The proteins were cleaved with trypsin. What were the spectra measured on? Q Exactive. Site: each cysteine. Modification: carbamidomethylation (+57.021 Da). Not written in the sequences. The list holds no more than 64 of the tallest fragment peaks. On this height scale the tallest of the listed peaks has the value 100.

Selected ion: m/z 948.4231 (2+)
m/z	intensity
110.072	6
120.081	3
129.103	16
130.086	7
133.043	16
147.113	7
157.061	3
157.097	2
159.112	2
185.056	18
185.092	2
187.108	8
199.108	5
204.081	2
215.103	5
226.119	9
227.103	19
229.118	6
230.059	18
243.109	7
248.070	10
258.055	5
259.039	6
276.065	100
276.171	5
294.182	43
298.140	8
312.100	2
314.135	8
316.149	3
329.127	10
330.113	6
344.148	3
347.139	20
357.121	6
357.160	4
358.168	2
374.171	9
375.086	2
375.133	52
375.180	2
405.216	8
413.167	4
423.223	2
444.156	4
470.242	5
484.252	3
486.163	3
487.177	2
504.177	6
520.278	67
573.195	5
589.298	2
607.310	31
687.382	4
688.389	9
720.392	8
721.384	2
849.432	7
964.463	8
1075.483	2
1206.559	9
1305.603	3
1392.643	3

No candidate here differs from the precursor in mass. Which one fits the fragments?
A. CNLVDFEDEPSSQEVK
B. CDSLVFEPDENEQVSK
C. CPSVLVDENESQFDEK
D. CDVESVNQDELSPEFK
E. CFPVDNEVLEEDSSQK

D: CDVESVNQDELSPEFK.

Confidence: 0.99
Fragment assignments: 120.081 Imm-F; 129.103 y1-H2O; 130.086 y1-NH3; 133.043 a1; 147.113 y1; 157.097 int SP-CO; 159.112 int SV-CO; 185.092 int SP; 187.108 int SV; 199.108 int PE-CO; 215.103 int DV; 227.103 int PE; 229.118 int VE; 243.109 int NQ; 248.070 a2; 258.055 b2-H2O; 276.065 b2; 276.171 y2-H2O; 294.182 y2; 298.140 int VES-H2O; 314.135 int SPE; 316.149 int VES; 344.148 int DVE; 347.139 a3; 357.121 b3-H2O; 374.171 int PEF; 375.133 b3; 405.216 y3-H2O; 423.223 y3; 486.163 b4-H2O; 487.177 int NQDE; 504.177 b4; 520.278 y4; 573.195 b5-H2O; 589.298 y5-H2O; 607.310 y5; 720.392 y6; 849.432 y7; 964.463 y8; 1075.483 y9-NH3; 1206.559 y10